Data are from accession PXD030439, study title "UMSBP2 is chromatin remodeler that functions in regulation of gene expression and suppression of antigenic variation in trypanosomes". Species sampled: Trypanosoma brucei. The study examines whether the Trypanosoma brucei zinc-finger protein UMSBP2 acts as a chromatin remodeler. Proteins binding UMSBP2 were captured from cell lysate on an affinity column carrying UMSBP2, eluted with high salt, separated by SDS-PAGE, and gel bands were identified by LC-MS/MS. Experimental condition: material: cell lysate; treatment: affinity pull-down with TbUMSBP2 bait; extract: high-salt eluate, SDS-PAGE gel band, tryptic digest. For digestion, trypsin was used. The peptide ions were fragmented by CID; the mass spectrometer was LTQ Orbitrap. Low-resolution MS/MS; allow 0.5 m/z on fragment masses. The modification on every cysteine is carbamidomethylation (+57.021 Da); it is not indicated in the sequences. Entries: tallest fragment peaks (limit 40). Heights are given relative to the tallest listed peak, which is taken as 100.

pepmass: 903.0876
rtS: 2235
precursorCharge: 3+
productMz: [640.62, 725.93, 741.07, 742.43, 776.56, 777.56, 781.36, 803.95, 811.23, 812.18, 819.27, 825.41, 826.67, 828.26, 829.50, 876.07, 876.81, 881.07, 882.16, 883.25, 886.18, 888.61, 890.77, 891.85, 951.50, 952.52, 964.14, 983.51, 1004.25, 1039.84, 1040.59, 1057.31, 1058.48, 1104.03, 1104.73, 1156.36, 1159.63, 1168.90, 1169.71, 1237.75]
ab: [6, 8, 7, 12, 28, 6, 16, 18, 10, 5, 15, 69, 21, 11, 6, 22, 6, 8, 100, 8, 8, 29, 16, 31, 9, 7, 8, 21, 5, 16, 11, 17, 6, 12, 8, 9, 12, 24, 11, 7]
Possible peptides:
* AYHEQLSVSEISNAVFEPASM[+15.9949]MTK plus a sodium ion in place of a proton (+21.982 Da), site not determined (20%)
* AYHEQLSVSEISNAVFEPASMM[+15.9949]TK + a sodium ion in place of a proton (+21.982 Da) (site open) (20%)
Fragment ions under the best match: 741.07 is b13 2+; 742.43 is b6; 776.56 is b14 2+; 781.36 is y7; 811.23 is b7-H2O; 812.18 is b7-H2O isotope; 825.41 is y22 3+ or b15 2+; 964.14 is b17 2+; 983.51 is y18 2+; 1039.84 is y19 2+; 1057.31 is y9; 1058.48 is y9 isotope; 1104.03 is y20 2+; 1156.36 is y10; 1159.63 is y21-H2O 2+; 1168.90 is y21 2+